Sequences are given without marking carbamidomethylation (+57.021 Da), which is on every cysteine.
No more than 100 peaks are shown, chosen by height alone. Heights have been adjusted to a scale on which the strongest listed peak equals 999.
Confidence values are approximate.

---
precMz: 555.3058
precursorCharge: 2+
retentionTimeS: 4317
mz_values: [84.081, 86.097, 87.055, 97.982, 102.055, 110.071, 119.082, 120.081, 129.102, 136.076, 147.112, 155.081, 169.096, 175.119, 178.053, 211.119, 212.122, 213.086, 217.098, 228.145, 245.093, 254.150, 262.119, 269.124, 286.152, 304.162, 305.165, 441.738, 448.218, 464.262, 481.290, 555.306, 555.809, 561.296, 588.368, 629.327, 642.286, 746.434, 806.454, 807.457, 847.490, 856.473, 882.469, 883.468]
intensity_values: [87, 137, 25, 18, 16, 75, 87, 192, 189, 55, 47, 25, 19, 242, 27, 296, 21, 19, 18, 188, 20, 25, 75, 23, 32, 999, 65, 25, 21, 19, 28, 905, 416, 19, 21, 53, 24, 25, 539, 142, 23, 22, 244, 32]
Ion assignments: 175.119 y1, 304.162 y2, 629.327 y5, 882.469 y8, 441.738 y8²⁺, 228.145 b2, 481.290 b5, 806.454 b8, 286.152 y2-H2O, 211.119 b2-NH3, 464.262 b5-NH3, 555.306 precursor²⁺, 155.081 internal PG, 254.150 internal PGV, 86.097 immonium L/I, 102.055 immonium E, 212.122 b2-NH3 isotope, 305.165 y2 isotope, 555.809 precursor²⁺ isotope, 807.457 b8 isotope, 883.468 y8 isotope
Best hit: ARPGVPLDER 70%
Observed mass: 1108.597 Da

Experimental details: Sample source (organism): Caenorhabditis elegans. The study asks how C. elegans encodes a learned salt concentration, and seeks neuronal targets of the kinase PKC-1. Neuron-specific proteins were biotinylated by pan-neuronal TurboID and enriched with streptavidin. Total and phosphopeptide profiles were then compared between pkc-1 loss-of-function mutants and worms expressing gain-of-function pkc-1 pan-neuronally, in triplicate. The protease used was trypsin. Mass spectrometer Q Exactive HF, fragmentation HCD.